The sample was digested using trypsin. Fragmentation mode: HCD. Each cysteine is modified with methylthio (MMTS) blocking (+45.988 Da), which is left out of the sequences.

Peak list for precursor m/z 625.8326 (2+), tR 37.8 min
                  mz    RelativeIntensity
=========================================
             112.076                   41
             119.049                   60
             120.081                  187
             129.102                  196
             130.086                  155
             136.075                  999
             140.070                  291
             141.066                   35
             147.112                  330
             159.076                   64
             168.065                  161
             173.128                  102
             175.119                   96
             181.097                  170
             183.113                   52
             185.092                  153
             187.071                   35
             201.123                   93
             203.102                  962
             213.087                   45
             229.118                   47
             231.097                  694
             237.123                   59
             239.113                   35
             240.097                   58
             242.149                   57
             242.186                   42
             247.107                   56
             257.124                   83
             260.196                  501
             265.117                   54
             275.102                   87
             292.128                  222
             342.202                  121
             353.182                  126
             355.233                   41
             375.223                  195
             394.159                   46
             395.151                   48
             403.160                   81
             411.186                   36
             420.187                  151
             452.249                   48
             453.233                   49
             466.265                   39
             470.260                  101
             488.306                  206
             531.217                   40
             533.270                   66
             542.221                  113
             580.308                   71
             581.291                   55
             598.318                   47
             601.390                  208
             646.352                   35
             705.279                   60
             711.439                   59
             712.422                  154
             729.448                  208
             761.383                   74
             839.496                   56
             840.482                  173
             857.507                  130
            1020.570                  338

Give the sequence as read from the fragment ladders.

Taking the precursor at m/z 625.8326 with its charge of 2+, we get a neutral mass of 1249.651 Da.

y series read C-terminus first; origin at water plus a proton (19.018):
y1 147.112: +128.094 = K
y2 260.196: +113.084 = L/I
y3 375.223: +115.027 = D
y4 488.306: +113.083 = L/I
y5 601.390: +113.084 = L/I
y6 729.448: +128.058 = Q
y7 857.507: +128.059 = Q
y8 1020.570: +163.063 = Y
End of the y ladder to MH+: 230.09 = maybe E + T; order not shown

The b series is read from the N-terminus and starts from a proton (1.007):
b2 231.097: +230.090 = maybe E + T, or M + V; order not shown
b3 394.159: +163.062 = Y

From these steps alone: {230.090}YQQLLDLK. Each L may be isoleucine.

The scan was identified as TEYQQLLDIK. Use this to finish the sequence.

TE weighs 230.090, for the gap of 230.090.
Calculated mass 1249.655 Da; observed 1249.651 Da.

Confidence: 0.99
Peak labels:
147.112 y1
260.196 y2
375.223 y3
488.306 y4
601.390 y5
729.448 y6
857.507 y7
1020.570 y8
231.097 b2
394.159 b3
129.102 y1-H2O
130.086 y1-NH3
242.186 y2-H2O
711.439 y6-H2O
712.422 y6-NH3
839.496 y7-H2O
840.482 y7-NH3
213.087 b2-H2O
203.102 a2
201.123 internal-LD-CO
229.118 internal-LD
242.149 internal-QL
257.124 internal-QQ
292.128 internal-YQ
342.202 internal-LLD
355.233 internal-QLL
420.187 internal-YQQ
470.260 internal-QLLD
533.270 internal-YQQL
136.075 Y immonium